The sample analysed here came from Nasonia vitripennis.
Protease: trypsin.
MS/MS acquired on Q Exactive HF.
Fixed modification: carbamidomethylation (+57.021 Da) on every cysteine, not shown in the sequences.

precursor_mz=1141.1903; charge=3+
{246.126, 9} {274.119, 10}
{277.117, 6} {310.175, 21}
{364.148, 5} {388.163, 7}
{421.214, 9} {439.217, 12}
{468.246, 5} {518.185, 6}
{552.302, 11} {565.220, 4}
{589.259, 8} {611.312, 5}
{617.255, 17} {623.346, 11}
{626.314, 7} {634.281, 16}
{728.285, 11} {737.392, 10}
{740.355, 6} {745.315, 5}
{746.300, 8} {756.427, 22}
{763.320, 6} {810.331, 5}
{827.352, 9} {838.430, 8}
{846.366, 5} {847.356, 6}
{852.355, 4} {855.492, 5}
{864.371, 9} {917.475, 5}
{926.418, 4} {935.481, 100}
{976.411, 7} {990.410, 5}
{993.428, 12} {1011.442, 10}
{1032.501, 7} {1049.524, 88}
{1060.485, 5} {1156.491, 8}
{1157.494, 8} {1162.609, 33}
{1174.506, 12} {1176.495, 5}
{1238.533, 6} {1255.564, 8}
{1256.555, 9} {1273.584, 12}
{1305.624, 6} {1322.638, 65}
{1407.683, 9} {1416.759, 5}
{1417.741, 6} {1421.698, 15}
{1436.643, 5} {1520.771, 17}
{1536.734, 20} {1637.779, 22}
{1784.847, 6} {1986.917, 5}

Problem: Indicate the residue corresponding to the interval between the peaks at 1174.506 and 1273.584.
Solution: A residue mass of 99.068, that of valine (V), matches the observed gap of 99.078.

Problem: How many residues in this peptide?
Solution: It contains 29 residues.

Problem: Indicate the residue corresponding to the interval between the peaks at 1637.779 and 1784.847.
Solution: The residue matching the gap of 147.068 is phenylalanine (F), residue mass 147.068.

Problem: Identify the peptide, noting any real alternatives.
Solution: GSFENVETFYVYSNFTDVCINPTNALEYK
Est. probability: 0.99

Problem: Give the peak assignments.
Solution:
* 935.481 = y8
* 1049.524 = y9
* 1322.638 = y11
* 1162.609 = y10
* 1637.779 = y14
* 310.175 = y2
* 1536.734 = y13
* 617.255 = b6-NH3
* 634.281 = b6
* 1421.698 = y12
* 439.217 = y3
* 1273.584 = b11
* 993.428 = b9-H2O
* 1174.506 = b10
* 623.346 = y5
* 552.302 = y4
* 274.119 = b3-H2O
* 1011.442 = b9
* 1256.555 = b11-NH3
* 864.371 = b8
* 838.430 = y7
* 746.300 = b7-NH3
* 1255.564 = b11-H2O
* 1157.494 = b10-H2O isotope
* 1156.491 = b10-H2O
* 388.163 = CIN internal
* 1032.501 = y9-NH3
* 626.314 = PTNALE internal
* 847.356 = b8-NH3
* 1305.624 = y11-NH3
* 763.320 = b7
* 518.185 = b5-NH3
* 277.117 = FE internal
* 1784.847 = y15
* 846.366 = b8-H2O
* 917.475 = y8-H2O
* 468.246 = y8^2
* 745.315 = b7-H2O
* 1436.643 = b12
* 364.148 = SFE internal

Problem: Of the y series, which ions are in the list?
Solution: y2, y3, y4, y5, y7, y8, y9, y10, y11, y12, y13, y14 and y15.

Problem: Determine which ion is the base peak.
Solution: The ion y8 gives the peak at m/z 935.481; it corresponds to the last 8 residues (PTNALEYK), charge 1+.